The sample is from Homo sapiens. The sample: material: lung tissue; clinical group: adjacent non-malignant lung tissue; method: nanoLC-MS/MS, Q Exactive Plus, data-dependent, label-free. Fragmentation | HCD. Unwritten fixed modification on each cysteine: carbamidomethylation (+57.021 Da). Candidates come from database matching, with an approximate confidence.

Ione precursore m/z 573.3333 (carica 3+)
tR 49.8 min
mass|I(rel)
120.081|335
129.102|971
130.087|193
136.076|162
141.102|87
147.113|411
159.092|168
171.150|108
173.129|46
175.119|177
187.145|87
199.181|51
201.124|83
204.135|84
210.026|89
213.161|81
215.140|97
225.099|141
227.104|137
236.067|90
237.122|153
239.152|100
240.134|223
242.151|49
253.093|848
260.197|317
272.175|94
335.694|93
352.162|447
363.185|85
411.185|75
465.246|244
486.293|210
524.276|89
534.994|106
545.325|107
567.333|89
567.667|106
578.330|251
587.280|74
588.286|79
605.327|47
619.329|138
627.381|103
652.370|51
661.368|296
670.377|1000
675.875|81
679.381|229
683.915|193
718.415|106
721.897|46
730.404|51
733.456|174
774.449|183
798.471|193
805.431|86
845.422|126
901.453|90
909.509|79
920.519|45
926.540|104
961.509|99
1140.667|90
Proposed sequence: DHVLLTLQKPSPELK
Certainty: 99%
Runners-up: none close
Molecular formula: C78H132N20O23 | Calculated monoisotopic mass: 1716.9774 Da | Error: +0.4 ppm | Protein match: Talin-1 (TLN1, Q9Y490) | Species: Homo sapiens
Peaks accounted for:
- 147.11: y1
- 260.20: y2
- 486.29: y4
- 670.38: y6
- 335.69: y6^2+
- 798.47: y7
- 926.54: y8
- 1140.67: y10
- 627.38: y11^2+
- 683.92: y12^2+
- 733.46: y13^2+
- 534.99: y14^3+
- 253.09: b2
- 352.16: b3
- 465.25: b4
- 578.33: b5
- 679.38: b6
- 920.52: b8
- 129.10: y1-18
- 130.09: y1-17
- 652.37: y6-18
- 909.51: y8-17
- 661.37: b6-18
- 774.45: b7-18
- 225.10: a2
- 567.33: precursor-18^3+
- 187.15: LT-28 internal
- 213.16: VL internal
- 215.14: LT internal
- 227.10: PE internal
- 242.15: LQ internal
- 411.19: PSPE internal
- 567.67: precursor-18^3+ iso1